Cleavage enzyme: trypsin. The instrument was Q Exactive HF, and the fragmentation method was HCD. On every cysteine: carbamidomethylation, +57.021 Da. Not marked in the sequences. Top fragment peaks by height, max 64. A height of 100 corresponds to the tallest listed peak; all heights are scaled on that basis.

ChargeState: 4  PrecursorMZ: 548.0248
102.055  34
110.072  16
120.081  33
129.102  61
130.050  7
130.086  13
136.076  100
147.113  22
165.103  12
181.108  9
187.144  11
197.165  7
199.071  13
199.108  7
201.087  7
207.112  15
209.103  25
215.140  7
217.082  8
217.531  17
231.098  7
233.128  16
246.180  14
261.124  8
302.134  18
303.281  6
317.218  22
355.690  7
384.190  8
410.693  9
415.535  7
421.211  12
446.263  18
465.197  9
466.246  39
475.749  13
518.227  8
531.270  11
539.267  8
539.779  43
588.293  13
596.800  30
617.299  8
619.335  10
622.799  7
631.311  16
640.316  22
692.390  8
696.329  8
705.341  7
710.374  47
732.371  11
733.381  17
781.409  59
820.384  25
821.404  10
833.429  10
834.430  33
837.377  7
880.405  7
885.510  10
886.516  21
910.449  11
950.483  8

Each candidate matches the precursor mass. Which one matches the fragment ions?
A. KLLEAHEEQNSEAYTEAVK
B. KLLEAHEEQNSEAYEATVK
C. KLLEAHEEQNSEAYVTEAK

A. Looking at matched b and y ions, we get 13 for A, 11 for B and 10 for C.

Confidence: very strong, 99%
Peaks accounted for: y1 +K at 147.113; y2 +V at 246.180; y3 +A at 317.218; y4 +E at 446.263; y6 +YT at 710.374; y6^2+ at 355.690; y7 +A at 781.409; y8 +E at 910.449; b8 at 950.483; b8^2+ at 475.749; b9^2+ +Q at 539.779; b10^2+ +N at 596.800; b11^2+ +S at 640.316; y1-H2O at 129.102; y1-NH3 at 130.086; b9-NH3^2+ at 531.270; b10-NH3^2+ at 588.293; b11-H2O^2+ at 631.311; b12-NH3^2+ at 696.329; internal AH-CO at 181.108; internal SE-H2O at 199.071; internal EA at 201.087; internal AH at 209.103; internal SE at 217.082; internal TE at 231.098; internal TEA at 302.134; internal EAYT at 465.197; E immonium at 102.055; H immonium at 110.072; Y immonium at 136.076